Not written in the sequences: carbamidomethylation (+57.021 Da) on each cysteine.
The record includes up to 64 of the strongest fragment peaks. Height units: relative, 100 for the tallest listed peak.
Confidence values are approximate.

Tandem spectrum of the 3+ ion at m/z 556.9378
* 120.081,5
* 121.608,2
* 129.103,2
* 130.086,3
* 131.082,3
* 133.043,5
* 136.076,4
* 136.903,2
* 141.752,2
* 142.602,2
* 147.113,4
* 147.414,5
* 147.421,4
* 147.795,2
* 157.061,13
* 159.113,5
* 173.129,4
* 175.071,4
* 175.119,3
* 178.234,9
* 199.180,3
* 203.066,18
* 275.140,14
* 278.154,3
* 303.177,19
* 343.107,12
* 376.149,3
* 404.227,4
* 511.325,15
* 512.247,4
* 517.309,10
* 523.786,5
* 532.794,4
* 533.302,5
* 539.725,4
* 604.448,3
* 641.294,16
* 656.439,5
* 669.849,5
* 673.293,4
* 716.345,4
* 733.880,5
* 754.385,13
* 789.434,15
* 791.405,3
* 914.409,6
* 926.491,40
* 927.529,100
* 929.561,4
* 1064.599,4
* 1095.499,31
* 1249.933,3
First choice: SDESWHPAEIIQTR (confidence 90%)
Chemical formula: C72H109N21O25
Calculated monoisotopic mass: 1667.7903 Da
Precursor error: +0.7 ppm
Explained intensity: 34%
Stretches of unproven order: S1-D2, E3-W5, P7-I10, Q12-T13
Matched peaks:
* 120.081,5 "?"
* 121.608,2 "?"
* 129.103,2 "?"
* 130.086,3 "?"
* 131.082,3 "?"
* 133.043,5 "?"
* 136.076,4 "?"
* 136.903,2 "?"
* 141.752,2 "?"
* 142.602,2 "?"
* 147.113,4 "?"
* 147.414,5 "?"
* 147.421,4 "?"
* 147.795,2 "?"
* 157.061,13 "?"
* 159.113,5 "?"
* 173.129,4 "?"
* 175.071,4 "a2"
* 175.119,3 "y1"
* 178.234,9 "?"
* 199.180,3 "?"
* 203.066,18 "b2"
* 275.140,14 "?"
* 278.154,3 "?"
* 303.177,19 "?"
* 343.107,12 "?"
* 376.149,3 "?"
* 404.227,4 "y3"
* 511.325,15 "?"
* 512.247,4 "?"
* 517.309,10 "y4"
* 523.786,5 "y9-H2O²⁺"
* 532.794,4 "y9²⁺"
* 533.302,5 "?"
* 539.725,4 "?"
* 604.448,3 "?"
* 641.294,16 "?"
* 656.439,5 "?"
* 669.849,5 "?"
* 673.293,4 "?"
* 716.345,4 "?"
* 733.880,5 "y12²⁺"
* 754.385,13 "?"
* 789.434,15 "?"
* 791.405,3 "?"
* 914.409,6 "?"
* 926.491,40 "?"
* 927.529,100 "y8"
* 929.561,4 "?"
* 1064.599,4 "y9"
* 1095.499,31 "?"
* 1249.933,3 "?"

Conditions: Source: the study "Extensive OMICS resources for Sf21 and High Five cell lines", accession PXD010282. The study's record names Spodoptera frugiperda and Trichoplusia ni. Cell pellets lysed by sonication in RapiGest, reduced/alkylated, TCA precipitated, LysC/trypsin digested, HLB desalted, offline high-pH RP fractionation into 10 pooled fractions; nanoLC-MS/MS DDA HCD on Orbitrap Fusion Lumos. Conditions of this sample: strain: High Five; material: cells; extract: tryptic peptides, high pH reversed-phase prefractionated; method: MaxQuant Andromeda peak list, HCD FTMS. The peptides result from digestion with trypsin. Multiply charged fragments may be listed at their singly charged m/z, since the data were charge-deconvoluted.